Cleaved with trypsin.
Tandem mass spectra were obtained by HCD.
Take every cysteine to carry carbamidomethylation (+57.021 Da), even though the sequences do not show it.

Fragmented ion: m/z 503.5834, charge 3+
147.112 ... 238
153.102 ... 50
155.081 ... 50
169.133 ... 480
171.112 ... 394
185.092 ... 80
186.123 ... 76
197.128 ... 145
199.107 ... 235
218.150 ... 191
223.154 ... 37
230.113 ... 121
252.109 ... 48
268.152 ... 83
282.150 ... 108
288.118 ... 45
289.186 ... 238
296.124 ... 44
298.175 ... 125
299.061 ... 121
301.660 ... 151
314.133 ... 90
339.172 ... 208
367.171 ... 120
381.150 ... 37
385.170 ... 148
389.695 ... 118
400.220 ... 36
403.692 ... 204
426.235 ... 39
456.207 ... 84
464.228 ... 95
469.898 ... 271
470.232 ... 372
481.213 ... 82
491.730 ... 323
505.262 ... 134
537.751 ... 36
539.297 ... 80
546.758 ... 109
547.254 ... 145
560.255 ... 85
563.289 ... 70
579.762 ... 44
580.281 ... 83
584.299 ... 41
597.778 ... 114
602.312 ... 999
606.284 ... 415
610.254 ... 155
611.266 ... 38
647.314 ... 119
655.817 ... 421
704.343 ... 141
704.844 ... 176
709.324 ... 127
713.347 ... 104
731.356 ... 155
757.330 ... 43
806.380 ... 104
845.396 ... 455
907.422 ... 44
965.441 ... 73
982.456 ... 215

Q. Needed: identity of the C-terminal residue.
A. K (lysine).

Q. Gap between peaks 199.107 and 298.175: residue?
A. Peak-to-peak difference 99.068; matches valine (V), residue mass 99.068.

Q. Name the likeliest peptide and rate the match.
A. TPVTQHNEPSEAAK
Confidence: 99%

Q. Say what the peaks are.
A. 602.312 -> y6; 169.133 -> PV-CO internal; 845.396 -> y8; 655.817 -> y12++; 606.284 -> y11++; 171.112 -> a2; 470.232 -> y13+++ iso1; 491.730 -> y9++; 469.898 -> y13+++; 289.186 -> y3; 147.112 -> y1; 199.107 -> b2; 982.456 -> y9; 218.150 -> y2; 704.844 -> y13++ iso1; 731.356 -> y7; 301.660 -> y6++; 385.170 -> PSEA internal; 197.128 -> PV internal; 547.254 -> y10-H2O++ iso1; 704.343 -> y13++; 505.262 -> y5; 298.175 -> b3; 230.113 -> TQ internal; 367.171 -> TQH internal; 647.314 -> b6-NH3; 389.695 -> b7++; 546.758 -> y10-H2O++; 713.347 -> y7-H2O; 314.133 -> EPS internal; 456.207 -> PSEAA internal; 481.213 -> TQHN internal; 185.092 -> PS internal; 563.289 -> PVTQH internal; 252.109 -> HN internal; 288.118 -> SEA internal; 296.124 -> EPS-H2O internal; 907.422 -> b8; 584.299 -> y6-H2O; 426.235 -> PVTQ internal; 381.150 -> HNE internal; 400.220 -> y4-H2O